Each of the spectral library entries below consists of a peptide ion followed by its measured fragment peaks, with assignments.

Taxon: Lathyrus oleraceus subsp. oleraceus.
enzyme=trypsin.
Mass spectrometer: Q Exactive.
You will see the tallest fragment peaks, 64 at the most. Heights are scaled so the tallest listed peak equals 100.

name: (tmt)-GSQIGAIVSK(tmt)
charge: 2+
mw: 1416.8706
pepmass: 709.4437
mz_values: [110.071,173.150,186.153,188.160,216.098,229.167,230.170,242.150,247.197,253.249,255.250,257.259,259.197,259.265,273.212,275.191,287.192,301.243,315.260,329.239,346.228,351.731,352.231,374.223,376.276,391.250,400.275,442.242,445.294,463.307,464.286,474.288,484.271,497.330,498.799,502.282,521.283,552.862,562.376,562.417,568.403,587.372,596.397,615.366,628.157,666.283,672.389,675.461,681.489,715.432,743.425,803.519,828.515,856.509,916.602,955.578,986.604,1042.612,1184.722,1188.714,1259.764,1261.755,1262.760,1417.878]
intensity_values: [2,5,5,2,2,1,44,2,1,100,68,41,2,26,2,2,7,2,1,3,5,2,2,8,15,4,3,1,1,15,2,11,2,2,1,30,1,1,14,2,2,11,3,12,1,1,17,6,1,7,32,16,5,23,4,9,4,3,2,2,2,2,14,49]
assignment: [null,null,null,null,null,null,"tag ion","int(IGA)",null,null,null,null,"a1",null,null,null,"b1",null,null,null,"a2",null,null,"b2","y1",null,null,null,"y2-H2O","y2",null,"a3","b3-H2O",null,null,"b3",null,null,"y3",null,null,"a4",null,"b4",null,null,"b5","y4",null,"a6","b6","y6","a7","b7","y7","b8",null,"b9",null,null,null,null,null,"prec"]
Conf.: high

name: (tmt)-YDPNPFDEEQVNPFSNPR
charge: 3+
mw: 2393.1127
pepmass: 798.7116
mz_values: [120.081,136.076,158.092,175.119,183.113,195.077,217.082,217.134,230.170,239.078,240.061,240.098,241.082,245.077,245.128,253.245,255.145,255.254,257.088,259.270,272.172,303.178,315.259,332.160,343.254,344.212,360.155,365.239,368.119,369.104,369.189,376.276,386.130,386.215,393.234,423.198,439.158,440.143,446.204,457.168,471.313,473.247,489.198,508.261,570.381,605.312,605.354,620.319,669.450,674.335,691.361,700.341,717.368,718.431,719.356,731.370,831.411,865.496,930.482,935.483,978.583,1058.537,1078.505,1356.662]
intensity_values: [9,6,5,11,4,4,3,19,46,4,3,5,6,5,10,33,14,33,10,24,18,3,4,4,6,6,24,5,11,6,5,18,27,4,11,7,7,4,4,15,11,9,5,66,11,7,7,7,5,10,17,4,37,10,100,5,30,12,14,5,3,7,14,5]
assignment: ["imm F","imm Y","y1-NH3","y1",null,null,"int(DE-CO)","int(PF-CO)","tag ion",null,null,null,null,"int(DE)","int(PF)",null,"y2-NH3",null,null,null,"y2",null,null,"int(PFS)",null,null,"int(PFD)","a1",null,null,"y3-NH3",null,null,"y3","b1",null,null,null,"int(NPFS)",null,null,"y4","int(PFDE)","b2",null,"b3",null,"y5",null,null,"a4","y6-NH3","y6",null,"b4",null,"y7",null,"y8",null,null,"y9","b7",null]
Conf.: high